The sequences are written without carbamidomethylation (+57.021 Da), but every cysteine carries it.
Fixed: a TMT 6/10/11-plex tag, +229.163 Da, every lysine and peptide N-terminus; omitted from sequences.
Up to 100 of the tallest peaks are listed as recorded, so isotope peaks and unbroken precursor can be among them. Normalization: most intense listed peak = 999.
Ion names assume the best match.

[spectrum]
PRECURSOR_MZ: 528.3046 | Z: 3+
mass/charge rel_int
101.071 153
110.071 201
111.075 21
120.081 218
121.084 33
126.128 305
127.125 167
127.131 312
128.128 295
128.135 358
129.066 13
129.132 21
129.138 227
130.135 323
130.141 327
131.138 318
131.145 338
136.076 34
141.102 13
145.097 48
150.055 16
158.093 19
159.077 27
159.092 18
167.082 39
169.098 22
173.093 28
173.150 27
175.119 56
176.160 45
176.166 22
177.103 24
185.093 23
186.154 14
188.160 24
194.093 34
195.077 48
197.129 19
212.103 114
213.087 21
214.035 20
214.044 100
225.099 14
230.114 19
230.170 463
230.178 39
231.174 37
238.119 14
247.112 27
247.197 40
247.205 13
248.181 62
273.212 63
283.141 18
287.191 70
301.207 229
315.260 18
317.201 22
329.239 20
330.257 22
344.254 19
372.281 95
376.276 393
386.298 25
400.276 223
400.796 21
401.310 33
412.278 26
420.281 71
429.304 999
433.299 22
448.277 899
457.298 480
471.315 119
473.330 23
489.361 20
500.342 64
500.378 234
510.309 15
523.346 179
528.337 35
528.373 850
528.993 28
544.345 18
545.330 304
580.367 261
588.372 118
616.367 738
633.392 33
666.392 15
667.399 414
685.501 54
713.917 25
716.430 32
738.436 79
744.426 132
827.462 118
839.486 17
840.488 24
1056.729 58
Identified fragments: 448.277 b2; 616.367 b4; 230.170 cleaved tag; 667.399 y4; 376.276 y1; 128.135 reporter ion; 131.145 reporter ion; 130.141 reporter ion; 130.135 reporter ion; 131.138 reporter ion; 127.131 reporter ion; 126.128 reporter ion; 545.330 b3; 128.128 reporter ion; 580.367 y3; 301.207 b1; 129.138 reporter ion; 120.081 imm(F); 523.346 y2; 127.125 reporter ion; 101.071 imm(Q); 744.426 b5; 827.462 b6-H2O; 588.372 a4; 212.103 internal-QT-H2O; 738.436 y5; 420.281 a2; 273.212 a1; 145.097 internal-TA-CO; 231.174 cleaved tag isotope; 121.084 imm(F) isotope; 716.430 a5; 173.093 internal-TA; 159.077 internal-AS; 169.098 internal-PA; 129.132 reporter ion; 230.114 internal-QT; 839.486 y6; 141.102 internal-PA-CO
Leading candidate: AFPAQTASGFK
Posterior probability: 99%
Mods: only the fixed ones
Calculated monoisotopic mass: 1581.8921 Da
Precursor mass error: -0.1 ppm
Backbone bonds with an ion: 10 of 10
Protein: BAR/IMD domain-containing adapter protein 2 (BAIAP2, Q9UQB8)
Protein positions: 477-487
Precursor neutral mass: 1581.892 Da
Order not fixed by the main ion series: none

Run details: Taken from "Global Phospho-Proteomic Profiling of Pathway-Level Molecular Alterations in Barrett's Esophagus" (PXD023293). The biological material was derived from Homo sapiens. Sample details: material: esophageal biopsy; multiplexed: Barrett's esophagus, paired adjacent normal and non-Barrett's control biopsies. The peptides result from digestion with trypsin. Measured on Q Exactive HF-X. Fragment peaks have been charge-reduced to 1+ wherever their charge could be determined.